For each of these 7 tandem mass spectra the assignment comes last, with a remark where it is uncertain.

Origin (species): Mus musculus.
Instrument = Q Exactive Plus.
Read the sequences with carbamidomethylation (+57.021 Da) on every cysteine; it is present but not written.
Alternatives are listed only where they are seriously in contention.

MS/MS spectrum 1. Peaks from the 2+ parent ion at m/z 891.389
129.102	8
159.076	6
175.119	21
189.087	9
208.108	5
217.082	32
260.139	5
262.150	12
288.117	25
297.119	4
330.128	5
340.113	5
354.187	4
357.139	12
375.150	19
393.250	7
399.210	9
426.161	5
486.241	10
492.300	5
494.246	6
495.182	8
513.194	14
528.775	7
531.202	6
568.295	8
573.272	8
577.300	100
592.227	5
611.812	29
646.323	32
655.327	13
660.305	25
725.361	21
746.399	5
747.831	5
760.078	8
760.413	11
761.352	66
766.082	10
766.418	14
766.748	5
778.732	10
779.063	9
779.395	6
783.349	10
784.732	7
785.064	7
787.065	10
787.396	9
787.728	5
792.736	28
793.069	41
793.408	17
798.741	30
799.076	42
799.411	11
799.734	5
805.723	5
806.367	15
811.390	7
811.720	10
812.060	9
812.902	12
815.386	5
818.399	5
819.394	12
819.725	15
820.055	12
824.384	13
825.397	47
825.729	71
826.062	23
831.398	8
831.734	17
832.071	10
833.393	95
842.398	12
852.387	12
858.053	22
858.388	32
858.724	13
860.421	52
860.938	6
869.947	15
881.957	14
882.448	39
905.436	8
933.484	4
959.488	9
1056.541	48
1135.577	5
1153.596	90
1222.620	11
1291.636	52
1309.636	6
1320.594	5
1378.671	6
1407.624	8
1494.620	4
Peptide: SEASSS[Phospho]PPVVTSSSHSR - 99%
Elemental formula: C68H113N22O32P; Protein match: Transcription factor SOX-2 (Sox2, P48432); Observed mass: 1780.763 Da; Order not shown by the fragments: S1-E2
Matched peaks:
y1: 175.119
a2: 189.087
b2: 217.082
y2: 262.150
b3: 288.117
b4-H2O: 357.139
b4: 375.150
int(PPVV): 393.250
y3: 399.210
y4: 486.241
y10++: 528.775
b6-H3PO4: 531.202
y11-H2O++: 568.295
y5: 573.272
y11++: 577.300
y12-H3PO4++: 611.812
y13-H3PO4++: 655.327
y6: 660.305
y14++: 747.831
y7: 761.352
y15++: 783.349
b9-H3PO4: 824.384
prec-H3PO4++: 842.398
y8: 860.421
y9: 959.488
y10: 1056.541
y11-H2O: 1135.577
y11: 1153.596
y12-H3PO4: 1222.620
y13-H3PO4: 1309.636
y12: 1320.594
y13: 1407.624

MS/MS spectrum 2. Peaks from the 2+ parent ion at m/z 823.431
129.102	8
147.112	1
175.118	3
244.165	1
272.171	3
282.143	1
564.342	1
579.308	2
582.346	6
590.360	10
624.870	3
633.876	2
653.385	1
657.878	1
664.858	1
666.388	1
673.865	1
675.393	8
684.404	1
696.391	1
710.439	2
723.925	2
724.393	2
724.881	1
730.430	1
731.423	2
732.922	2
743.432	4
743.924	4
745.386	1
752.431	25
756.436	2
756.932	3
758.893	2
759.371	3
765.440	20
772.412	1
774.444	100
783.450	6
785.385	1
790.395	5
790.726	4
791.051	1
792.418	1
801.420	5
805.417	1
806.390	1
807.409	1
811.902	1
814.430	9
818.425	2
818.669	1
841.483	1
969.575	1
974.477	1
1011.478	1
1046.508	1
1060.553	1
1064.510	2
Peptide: TPTS[Phospho]PLKMKPGRPR - 90%
Elemental formula: C68H121N22O21PS; Protein match: SWI/SNF-related matrix-associated actin-dependent regulator of chromatin subfamily A member 5 (Smarca5, Q91ZW3); Observed mass: 1644.847 Da; Order not shown by the fragments: T1-P2, P5-L6, P10-R12
Matched peaks:
y1: 175.118
y2: 272.171
b3-H2O: 282.143
b6-H3PO4: 579.308
y5: 582.346
y10++: 590.360
y11-H3PO4++: 624.870
y11-H2O++: 664.858
y11++: 673.865
y12-H3PO4++: 675.393
y6: 710.439
y13-H3PO4++: 723.925
y12++: 724.393
prec-H3PO4++: 774.444
prec-H2O++: 814.430
y7: 841.483
y8: 969.575
b9-H2O: 1046.508
b9: 1064.510

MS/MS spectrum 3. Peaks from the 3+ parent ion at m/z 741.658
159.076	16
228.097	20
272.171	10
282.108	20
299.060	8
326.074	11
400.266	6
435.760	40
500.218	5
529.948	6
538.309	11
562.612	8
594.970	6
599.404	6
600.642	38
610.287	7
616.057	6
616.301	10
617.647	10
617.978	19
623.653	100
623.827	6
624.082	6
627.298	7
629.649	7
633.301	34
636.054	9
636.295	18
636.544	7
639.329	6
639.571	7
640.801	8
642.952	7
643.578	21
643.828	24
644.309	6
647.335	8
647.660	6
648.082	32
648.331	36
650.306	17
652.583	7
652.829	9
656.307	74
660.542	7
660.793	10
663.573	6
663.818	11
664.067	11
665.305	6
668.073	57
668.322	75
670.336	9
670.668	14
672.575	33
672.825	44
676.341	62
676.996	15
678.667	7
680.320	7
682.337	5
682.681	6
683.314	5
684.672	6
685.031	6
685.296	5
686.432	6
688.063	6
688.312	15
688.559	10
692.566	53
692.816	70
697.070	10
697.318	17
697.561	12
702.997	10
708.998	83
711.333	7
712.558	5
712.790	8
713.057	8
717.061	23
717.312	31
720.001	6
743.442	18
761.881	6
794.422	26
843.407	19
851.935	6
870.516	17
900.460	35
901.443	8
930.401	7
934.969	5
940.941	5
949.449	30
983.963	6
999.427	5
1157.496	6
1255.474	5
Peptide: SAS[Phospho]PDYNRTNS[Phospho]PSSAKKPR - 80%; or SAS[Phospho]PDYNRT[Phospho]NSPSSAKKPR - 15%
Protein match: E3 ubiquitin-protein ligase TRIP12 (Trip12, G5E870); Observed mass: 2221.952 Da
Matched peaks (first sequence):
b2: 159.076
b3-H3PO4: 228.097
y2: 272.171
b3: 326.074
y3: 400.266
y8++: 435.760
y5: 599.404
y16+++: 633.301
y6: 686.432
prec-H3PO4+++: 708.998
y13++: 761.881
y14-H3PO4++: 794.422
y14++: 843.407
y15-H3PO4++: 851.935
y8: 870.516
y16-H3PO4++: 900.460
y16-NH3++: 940.941
y16++: 949.449
y17-H3PO4++: 983.963
b11-H3PO4: 1255.474

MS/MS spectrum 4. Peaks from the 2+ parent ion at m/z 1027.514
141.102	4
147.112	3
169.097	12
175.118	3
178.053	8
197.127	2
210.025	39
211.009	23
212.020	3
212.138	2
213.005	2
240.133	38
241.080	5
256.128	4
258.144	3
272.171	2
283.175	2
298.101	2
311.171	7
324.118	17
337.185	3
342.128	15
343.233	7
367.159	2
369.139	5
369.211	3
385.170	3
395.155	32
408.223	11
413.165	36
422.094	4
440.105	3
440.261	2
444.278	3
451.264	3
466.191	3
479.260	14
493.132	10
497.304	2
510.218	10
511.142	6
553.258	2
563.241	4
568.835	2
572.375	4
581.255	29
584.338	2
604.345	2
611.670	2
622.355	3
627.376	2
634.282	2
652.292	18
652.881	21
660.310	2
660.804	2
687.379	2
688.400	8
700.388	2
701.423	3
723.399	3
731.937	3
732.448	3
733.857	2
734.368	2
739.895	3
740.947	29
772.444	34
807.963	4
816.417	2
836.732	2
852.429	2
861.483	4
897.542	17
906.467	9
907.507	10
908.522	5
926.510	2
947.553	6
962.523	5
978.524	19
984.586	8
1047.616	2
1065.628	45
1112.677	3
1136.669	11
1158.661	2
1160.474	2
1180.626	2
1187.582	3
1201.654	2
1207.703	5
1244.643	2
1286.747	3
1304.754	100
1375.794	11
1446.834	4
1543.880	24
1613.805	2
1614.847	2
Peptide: [Acetyl]-S[Phospho]ETAPAAPAAPAPVEKTPVK - 98%
Elemental formula: C88H145N22O32P; Protein match: Histone H1.3 (H1-3, P43277); Observed mass: 2053.013 Da; Order not shown by the fragments: S1-T3, P11-A12, P13-V14, P18-V19
Matched peaks:
int(AP-CO): 141.102
y1: 147.112
int(AP): 169.097
int(PV): 197.127
int(APA): 240.133
b2-H3PO4: 241.080
int(EK): 258.144
int(APAA): 311.171
int(PAAP): 337.185
b3-H3PO4: 342.128
y3: 343.233
int(PAAPA): 408.223
b4-H3PO4: 413.165
b3-H2O: 422.094
b3: 440.105
y4: 444.278
int(PAAPAA): 479.260
b4-H2O: 493.132
b5-H3PO4: 510.218
b4: 511.142
y11++: 568.835
y5: 572.375
b6-H3PO4: 581.255
int(PAPVEK): 622.355
b7-H3PO4: 652.292
y13++: 652.881
y14++: 688.400
y6: 701.423
y16++: 772.444
y17++: 807.963
y8: 897.542
prec-H3PO4++: 978.524
y10-H2O: 1047.616
y10: 1065.628
y11: 1136.669
y12: 1207.703
y13-H2O: 1286.747
y13: 1304.754
y14: 1375.794
y15: 1446.834
y16: 1543.880
b17-H3PO4: 1613.805

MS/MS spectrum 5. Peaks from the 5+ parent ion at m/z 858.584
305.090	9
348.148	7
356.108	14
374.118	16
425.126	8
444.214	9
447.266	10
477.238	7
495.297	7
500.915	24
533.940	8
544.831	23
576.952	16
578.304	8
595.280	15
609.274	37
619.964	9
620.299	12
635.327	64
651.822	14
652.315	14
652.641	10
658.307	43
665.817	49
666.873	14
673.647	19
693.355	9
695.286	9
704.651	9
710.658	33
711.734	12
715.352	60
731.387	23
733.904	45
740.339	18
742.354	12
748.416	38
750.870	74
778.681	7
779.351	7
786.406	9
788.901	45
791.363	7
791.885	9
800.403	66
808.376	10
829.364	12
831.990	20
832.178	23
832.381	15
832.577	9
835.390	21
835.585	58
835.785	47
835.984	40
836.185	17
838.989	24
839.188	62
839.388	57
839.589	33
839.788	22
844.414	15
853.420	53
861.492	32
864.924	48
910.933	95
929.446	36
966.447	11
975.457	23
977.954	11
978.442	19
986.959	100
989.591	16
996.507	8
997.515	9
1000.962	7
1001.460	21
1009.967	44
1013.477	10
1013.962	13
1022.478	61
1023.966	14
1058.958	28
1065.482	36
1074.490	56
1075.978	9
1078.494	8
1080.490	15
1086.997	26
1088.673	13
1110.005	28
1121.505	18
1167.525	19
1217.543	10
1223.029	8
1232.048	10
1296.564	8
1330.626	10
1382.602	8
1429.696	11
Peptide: CGSGPVHISGQHLVAVEEDAES[Phospho]EDEDEEDVKLLGMSGKR - 99%
Elemental formula: C173H279N50O71PS2; Protein match: Nucleophosmin (Npm1, Q61937); Observed mass: 4287.884 Da; Order not shown by the fragments: C1-S3, G4-H7, S9-Q11, E28-D29, S36-R39
Matched peaks:
b3: 305.090
b7++: 348.148
int(EED-H2O): 356.108
int(EED): 374.118
b13+++: 444.214
y4: 447.266
b14+++: 477.238
y9++: 495.297
b15+++: 500.915
b16+++: 533.940
y10++: 544.831
b17+++: 576.952
y5: 578.304
b12++: 609.274
b18+++: 619.964
b18+++ isotope: 620.299
y6: 635.327
b19+++: 658.307
b13++: 665.817
y12++: 666.873
b7: 695.286
b14++: 715.352
y13++: 731.387
b15-NH3++: 742.354
y7: 748.416
b15++: 750.870
y14++: 788.901
b16-NH3++: 791.885
b16++: 800.403
b8: 808.376
prec-H3PO4^5: 838.989
prec-H3PO4^5 isotope: 839.188
prec-H3PO4^5 2nd isotope: 839.388
prec-H3PO4^5 3rd isotope: 839.589
y15-H2O++: 844.414
y15++: 853.420
y8: 861.492
b17++: 864.924
y16++: 910.933
b18++: 929.446
y17-H2O++: 966.447
y17++: 975.457
b19-H2O++: 977.954
b19-NH3++: 978.442
b19++: 986.959
y9: 989.591
y18-H3PO4++: 1009.967
b20-H2O++: 1013.477
b20-NH3++: 1013.962
b20++: 1022.478
y18++: 1058.958
y19-H3PO4++: 1074.490
b21-NH3++: 1078.494
b11: 1080.490
b21++: 1086.997
y20-H3PO4++: 1110.005
b22-H3PO4++: 1121.505
y21-H3PO4++: 1167.525
b12: 1217.543
y22-H3PO4++: 1232.048
y23-H3PO4++: 1296.564
b13: 1330.626
b14: 1429.696

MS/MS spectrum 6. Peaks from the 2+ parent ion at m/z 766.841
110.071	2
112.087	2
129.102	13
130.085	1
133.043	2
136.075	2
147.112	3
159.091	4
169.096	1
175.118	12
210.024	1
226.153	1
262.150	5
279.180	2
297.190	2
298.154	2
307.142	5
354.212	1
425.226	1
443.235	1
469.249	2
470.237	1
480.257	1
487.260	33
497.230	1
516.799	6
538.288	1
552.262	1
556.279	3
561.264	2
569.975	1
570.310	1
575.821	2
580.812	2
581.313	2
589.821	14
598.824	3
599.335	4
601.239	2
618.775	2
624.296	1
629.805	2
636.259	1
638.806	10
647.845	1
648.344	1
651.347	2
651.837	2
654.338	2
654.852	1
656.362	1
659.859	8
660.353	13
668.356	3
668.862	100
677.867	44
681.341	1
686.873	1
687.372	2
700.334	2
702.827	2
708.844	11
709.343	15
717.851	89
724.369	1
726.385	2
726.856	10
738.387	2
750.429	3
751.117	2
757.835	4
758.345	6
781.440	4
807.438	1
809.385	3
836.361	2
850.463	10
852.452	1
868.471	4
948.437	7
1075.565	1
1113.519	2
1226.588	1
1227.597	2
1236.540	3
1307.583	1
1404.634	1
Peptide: WKQRS[Phospho]LS[Phospho]PQSR - 99%
Elemental formula: C59H99N21O23P2; Protein match: BCLAF1 and THRAP3 family member 3 (Bclaf3, A2AG58); Observed mass: 1531.667 Da; Order not shown by the fragments: W1-Q3, S5-S7, P8-Q9
Matched peaks:
R-NH3 immonium: 112.087
W immonium: 159.091
y1: 175.118
y2: 262.150
b2-NH3: 298.154
b3-H2O: 425.226
b3: 443.235
y4-H2O: 469.249
y4-NH3: 470.237
y4: 487.260
y5-H3PO4: 556.279
b4-H2O: 581.313
b4: 599.335
y9-NH3++: 601.239
b9++: 636.259
b5-H3PO4: 668.356
prec-H3PO4++: 717.851
prec-H2O++: 757.835
prec-H2O++ isotope: 758.345
b6-H3PO4: 781.440
y7-H3PO4: 836.361
b7-H3PO4: 948.437

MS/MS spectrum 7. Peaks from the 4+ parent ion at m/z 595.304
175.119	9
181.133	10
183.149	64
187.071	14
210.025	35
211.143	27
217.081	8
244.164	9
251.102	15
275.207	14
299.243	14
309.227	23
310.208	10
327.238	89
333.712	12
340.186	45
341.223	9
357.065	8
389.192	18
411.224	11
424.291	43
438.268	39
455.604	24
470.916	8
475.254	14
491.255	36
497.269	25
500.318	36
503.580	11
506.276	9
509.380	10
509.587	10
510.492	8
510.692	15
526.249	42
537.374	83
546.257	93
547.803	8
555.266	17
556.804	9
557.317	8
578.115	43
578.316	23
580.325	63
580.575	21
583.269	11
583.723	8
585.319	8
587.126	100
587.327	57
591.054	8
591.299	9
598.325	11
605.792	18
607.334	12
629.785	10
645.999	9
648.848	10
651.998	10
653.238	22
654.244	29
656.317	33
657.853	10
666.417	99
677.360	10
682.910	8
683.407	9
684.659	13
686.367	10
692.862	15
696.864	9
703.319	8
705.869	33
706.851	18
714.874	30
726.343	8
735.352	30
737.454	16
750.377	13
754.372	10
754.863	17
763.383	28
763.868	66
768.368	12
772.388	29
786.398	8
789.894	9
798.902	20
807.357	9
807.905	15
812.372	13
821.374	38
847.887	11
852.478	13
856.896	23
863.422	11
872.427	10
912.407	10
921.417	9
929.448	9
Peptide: KVVPLEADGGTTGKEQTS[Phospho]PQKK - 75%; or KVVPLEADGGTTGKEQT[Phospho]SPQKK - 25%
Protein match: Protein ELYS (Ahctf1, Q8CJF7); Observed mass: 2377.187 Da
Matched peaks (first sequence):
int(AD): 187.071
b2-NH3: 211.143
y2: 275.207
a3: 299.243
b3-H2O: 309.227
b3-NH3: 310.208
b3: 327.238
b6++: 333.712
int(PLE): 340.186
int(PLEA): 411.224
b4: 424.291
b10-NH3++: 475.254
y4: 500.318
a5: 509.380
int(PLEAD): 526.249
b5: 537.374
y10-H3PO4++: 556.804
int(PLEADG): 583.269
prec-NH3++++: 591.054
prec-NH3++++ isotope: 591.299
y10++: 605.792
y11-H3PO4++: 607.334
y11++: 656.317
y12-H3PO4++: 657.853
b6: 666.417
y19+++: 684.659
y13-H3PO4++: 686.367
y14-H3PO4++: 714.874
y13-H2O++: 726.343
y13++: 735.352
b7: 737.454
y14-H2O++: 754.863
y14++: 763.868
y6: 768.368
y15-H3PO4++: 772.388
y16-H3PO4++: 807.905
y15-H2O++: 812.372
y15++: 821.374
y16-H2O++: 847.887
b8: 852.478
y16++: 856.896
y17-H3PO4++: 872.427
y17-H2O++: 912.407
y17++: 921.417